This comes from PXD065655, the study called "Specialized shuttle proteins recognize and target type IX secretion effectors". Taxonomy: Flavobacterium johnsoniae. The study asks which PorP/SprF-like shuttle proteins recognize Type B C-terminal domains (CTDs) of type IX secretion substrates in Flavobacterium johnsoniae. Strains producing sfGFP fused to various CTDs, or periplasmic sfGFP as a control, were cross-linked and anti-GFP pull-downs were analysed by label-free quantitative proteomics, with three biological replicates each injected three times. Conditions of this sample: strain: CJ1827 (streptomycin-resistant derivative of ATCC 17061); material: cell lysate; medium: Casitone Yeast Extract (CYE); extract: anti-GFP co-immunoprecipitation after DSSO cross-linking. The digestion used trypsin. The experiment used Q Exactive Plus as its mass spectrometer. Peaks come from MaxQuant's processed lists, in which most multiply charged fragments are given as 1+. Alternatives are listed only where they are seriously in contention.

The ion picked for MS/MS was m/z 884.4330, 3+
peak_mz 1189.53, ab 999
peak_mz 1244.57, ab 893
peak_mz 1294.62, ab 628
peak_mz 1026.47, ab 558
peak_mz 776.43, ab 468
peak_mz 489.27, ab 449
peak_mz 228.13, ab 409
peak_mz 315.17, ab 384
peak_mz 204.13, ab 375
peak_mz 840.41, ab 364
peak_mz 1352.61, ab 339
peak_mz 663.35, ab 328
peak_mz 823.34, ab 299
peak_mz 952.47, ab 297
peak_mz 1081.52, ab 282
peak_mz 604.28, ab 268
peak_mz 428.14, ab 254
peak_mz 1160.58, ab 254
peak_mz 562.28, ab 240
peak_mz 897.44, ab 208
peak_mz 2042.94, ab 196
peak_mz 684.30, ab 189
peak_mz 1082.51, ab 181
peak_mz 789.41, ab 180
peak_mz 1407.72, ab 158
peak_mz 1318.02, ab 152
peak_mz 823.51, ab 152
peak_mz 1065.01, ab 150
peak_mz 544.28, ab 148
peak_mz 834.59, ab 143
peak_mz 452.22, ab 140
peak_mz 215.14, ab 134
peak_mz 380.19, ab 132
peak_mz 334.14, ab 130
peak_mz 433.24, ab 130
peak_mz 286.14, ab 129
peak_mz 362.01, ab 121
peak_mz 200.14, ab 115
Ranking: unknown